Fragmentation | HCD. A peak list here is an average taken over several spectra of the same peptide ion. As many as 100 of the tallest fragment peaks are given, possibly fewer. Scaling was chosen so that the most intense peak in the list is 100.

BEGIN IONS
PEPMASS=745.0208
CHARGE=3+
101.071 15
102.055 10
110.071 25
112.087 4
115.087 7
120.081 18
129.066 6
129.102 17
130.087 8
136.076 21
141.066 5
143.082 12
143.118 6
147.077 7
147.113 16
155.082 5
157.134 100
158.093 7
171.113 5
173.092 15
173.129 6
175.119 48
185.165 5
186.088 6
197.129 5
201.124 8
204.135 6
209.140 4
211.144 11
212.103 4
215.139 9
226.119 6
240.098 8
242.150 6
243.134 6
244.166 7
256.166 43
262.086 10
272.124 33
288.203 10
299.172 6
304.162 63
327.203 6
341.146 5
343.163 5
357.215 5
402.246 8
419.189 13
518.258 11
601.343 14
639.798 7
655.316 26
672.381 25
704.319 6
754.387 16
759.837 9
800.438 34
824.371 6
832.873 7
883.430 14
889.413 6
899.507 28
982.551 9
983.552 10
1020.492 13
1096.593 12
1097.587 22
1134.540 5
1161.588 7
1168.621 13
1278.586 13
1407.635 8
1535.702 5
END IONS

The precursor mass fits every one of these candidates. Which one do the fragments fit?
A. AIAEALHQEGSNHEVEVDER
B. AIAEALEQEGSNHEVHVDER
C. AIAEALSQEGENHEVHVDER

B
Matches (b and y ions) = 8 for A, 17 for B and 12 for C.

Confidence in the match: high, 98%
Peak identities: 101.071 imm Q | 102.055 imm E | 110.071 imm H | 112.087 imm R-NH3 | 157.134 a2 | 158.093 y1-NH3 | 175.119 y1 | 215.139 LE-CO internal | 243.134 LE internal | 256.166 b3 | 272.124 AEA internal | 304.162 y2 | 419.189 y3 | 518.258 y4 | 639.798 y11++ | 655.316 y5 | 704.319 y12++ | 754.387 y6 | 759.837 y13-NH3++ | 832.873 y14++ | 883.430 y7 | 889.413 y15++ | 1020.492 y8 | 1134.540 y9 | 1278.586 y11 | 1407.635 y12 | 1535.702 y13